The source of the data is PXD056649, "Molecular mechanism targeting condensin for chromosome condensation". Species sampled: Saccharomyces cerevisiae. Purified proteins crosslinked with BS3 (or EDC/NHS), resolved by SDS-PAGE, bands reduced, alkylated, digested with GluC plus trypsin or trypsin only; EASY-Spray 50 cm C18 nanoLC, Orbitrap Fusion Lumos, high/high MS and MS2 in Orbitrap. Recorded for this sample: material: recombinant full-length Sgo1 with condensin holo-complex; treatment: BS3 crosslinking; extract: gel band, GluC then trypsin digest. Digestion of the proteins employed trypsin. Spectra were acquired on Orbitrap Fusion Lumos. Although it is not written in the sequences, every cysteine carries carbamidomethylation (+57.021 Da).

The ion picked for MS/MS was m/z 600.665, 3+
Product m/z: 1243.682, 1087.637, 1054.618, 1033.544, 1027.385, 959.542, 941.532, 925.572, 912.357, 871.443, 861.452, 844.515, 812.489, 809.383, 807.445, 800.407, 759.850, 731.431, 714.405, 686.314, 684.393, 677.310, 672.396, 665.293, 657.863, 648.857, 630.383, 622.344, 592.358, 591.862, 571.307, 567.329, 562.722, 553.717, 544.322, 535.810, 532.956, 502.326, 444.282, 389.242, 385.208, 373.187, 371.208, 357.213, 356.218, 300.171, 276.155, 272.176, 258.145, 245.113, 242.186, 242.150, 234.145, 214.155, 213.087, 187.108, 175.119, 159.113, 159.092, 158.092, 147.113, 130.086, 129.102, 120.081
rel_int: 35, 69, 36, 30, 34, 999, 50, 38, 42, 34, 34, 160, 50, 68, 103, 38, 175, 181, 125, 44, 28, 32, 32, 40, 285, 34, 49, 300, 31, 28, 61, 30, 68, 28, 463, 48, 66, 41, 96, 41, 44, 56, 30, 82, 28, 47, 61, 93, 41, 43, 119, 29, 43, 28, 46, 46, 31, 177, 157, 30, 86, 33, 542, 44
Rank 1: SVWLAPLSHHVEPLSK
Match confidence: 99%
Molecular formula: C84H130N22O22
Theoretical neutral mass: 1798.9730 Da
Intensity explained: 36%
Cleavages seen: 9 of 15
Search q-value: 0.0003
Stretches of unproven order: S1-V2, P6-L7, S8-H10, V11-E12, P13-L14
Explained peaks: y1+ +K = 147.113; y2+ +S = 234.145; y4+ +PL = 444.282; y6+ +VE = 672.396; y9+ +SHH = 1033.544; y11+ +PL = 1243.682; y11++ = 622.344; y12++ +A = 657.863; y13++ +L = 714.405; y14++ +W = 807.445; b2+ +SV = 187.108; b3+ +W = 373.187; y1-H2O+ = 129.102; y1-NH3+ = 130.086; y12-H2O++ = 648.857; a2+ = 159.113; int. WLA = 371.208; imm W = 159.092